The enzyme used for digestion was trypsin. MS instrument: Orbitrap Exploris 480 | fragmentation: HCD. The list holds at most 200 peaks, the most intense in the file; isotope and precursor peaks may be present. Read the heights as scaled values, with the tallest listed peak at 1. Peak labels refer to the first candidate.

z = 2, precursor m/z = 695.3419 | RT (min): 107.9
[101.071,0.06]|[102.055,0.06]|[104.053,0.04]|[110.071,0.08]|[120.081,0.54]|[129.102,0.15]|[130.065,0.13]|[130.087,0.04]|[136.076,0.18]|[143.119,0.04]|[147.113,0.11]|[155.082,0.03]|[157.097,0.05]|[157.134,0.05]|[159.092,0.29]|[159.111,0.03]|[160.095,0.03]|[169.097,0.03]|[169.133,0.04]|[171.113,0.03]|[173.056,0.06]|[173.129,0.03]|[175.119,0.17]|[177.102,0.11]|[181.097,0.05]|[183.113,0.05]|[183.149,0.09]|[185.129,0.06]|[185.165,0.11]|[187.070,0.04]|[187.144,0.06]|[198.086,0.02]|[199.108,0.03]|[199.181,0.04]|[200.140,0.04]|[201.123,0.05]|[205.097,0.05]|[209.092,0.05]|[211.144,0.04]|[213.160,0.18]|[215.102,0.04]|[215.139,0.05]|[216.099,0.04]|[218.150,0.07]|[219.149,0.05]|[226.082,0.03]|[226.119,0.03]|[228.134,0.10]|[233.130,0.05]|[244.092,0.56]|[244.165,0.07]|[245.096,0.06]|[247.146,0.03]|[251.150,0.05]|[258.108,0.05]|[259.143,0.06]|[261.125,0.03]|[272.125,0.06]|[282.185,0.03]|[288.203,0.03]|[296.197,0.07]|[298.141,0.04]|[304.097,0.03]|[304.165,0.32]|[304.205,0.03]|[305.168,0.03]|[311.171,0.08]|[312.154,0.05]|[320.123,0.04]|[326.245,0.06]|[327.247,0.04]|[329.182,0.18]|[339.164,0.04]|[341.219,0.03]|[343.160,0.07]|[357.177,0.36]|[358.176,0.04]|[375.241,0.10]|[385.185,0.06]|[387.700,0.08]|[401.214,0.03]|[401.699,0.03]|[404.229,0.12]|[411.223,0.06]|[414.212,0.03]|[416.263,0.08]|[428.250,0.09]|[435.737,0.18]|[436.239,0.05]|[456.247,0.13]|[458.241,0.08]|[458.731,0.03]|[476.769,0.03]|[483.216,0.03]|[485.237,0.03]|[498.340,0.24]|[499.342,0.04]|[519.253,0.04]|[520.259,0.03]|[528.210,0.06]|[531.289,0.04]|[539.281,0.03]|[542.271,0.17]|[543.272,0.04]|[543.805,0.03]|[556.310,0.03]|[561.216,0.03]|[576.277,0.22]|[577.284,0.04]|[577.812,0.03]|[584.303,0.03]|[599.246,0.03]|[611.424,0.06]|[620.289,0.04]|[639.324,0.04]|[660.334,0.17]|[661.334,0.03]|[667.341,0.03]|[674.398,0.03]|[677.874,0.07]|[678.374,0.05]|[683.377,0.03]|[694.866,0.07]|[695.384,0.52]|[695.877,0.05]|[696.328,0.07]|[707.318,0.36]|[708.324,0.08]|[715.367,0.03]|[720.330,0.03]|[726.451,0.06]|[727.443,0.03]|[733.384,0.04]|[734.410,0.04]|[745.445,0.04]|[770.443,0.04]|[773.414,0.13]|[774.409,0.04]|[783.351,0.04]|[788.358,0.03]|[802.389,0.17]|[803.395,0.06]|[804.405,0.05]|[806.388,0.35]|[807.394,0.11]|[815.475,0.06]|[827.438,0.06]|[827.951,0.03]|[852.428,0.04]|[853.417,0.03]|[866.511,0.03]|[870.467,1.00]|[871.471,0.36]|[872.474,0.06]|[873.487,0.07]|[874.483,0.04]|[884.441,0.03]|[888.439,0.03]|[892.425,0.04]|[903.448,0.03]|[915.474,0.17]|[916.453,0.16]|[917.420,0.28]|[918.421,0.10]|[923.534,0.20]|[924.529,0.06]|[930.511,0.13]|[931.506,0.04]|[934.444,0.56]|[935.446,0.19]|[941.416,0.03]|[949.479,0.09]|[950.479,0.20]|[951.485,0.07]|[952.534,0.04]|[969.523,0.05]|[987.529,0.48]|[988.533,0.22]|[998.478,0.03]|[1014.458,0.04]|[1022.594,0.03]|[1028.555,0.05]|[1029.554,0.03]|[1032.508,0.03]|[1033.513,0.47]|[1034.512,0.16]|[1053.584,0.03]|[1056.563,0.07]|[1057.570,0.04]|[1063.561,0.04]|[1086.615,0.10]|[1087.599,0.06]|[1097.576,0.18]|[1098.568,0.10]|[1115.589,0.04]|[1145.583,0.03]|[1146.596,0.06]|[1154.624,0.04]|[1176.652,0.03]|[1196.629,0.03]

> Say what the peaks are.
244.092 -> b3; 934.444 -> y8; 1033.513 -> y9; 357.177 -> b4; 707.318 -> y6; 806.388 -> y7; 159.092 -> W immonium; 917.420 -> y8-NH3; 576.277 -> y5; 935.446 -> y8 M+1; 329.182 -> a4; 1034.512 -> y9 M+1; 129.102 -> y1-H2O; 456.247 -> b5; 404.229 -> y3; 807.394 -> y7 M+1; 147.113 -> y1; 918.421 -> y8-NH3 M+1; 428.250 -> a5; 458.241 -> int. VQVM; 708.324 -> y6 M+1; 218.150 -> y2; 245.096 -> b3 M+1; 101.071 -> Q immonium; 1146.596 -> y10; 173.056 -> b2; 201.123 -> y2-NH3; 200.140 -> y2-H2O; 130.087 -> y1-NH3; 104.053 -> M immonium; 339.164 -> b4-H2O; 358.176 -> b4 M+1; 519.253 -> y4; 216.099 -> a3; 577.284 -> y5 M+1; 556.310 -> a6; 683.377 -> b7; 304.097 -> int. MGD; 584.303 -> b6; 160.095 -> W immonium M+1; 226.082 -> b3-H2O; 853.417 -> b9-H2O; 520.259 -> y4 M+1; 341.219 -> int. LVQ

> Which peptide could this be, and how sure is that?
GDALVQVMGDWAK
Match confidence: 99%
Probably co-isolated: LHYQPYLLSVPLEDQIR, 3+, precursor 695.37. Ions: 175.119 -> y1; 251.150 -> b2; 288.203 -> y2; 414.212 -> b3; 416.263 -> y3; 531.289 -> y4; 542.271 -> b4; 639.324 -> b5; 660.334 -> y5; 773.414 -> y6; 802.389 -> b6; 870.467 -> y7; 915.474 -> b7; 1028.555 -> b8; 1056.563 -> y9; 1115.589 -> b9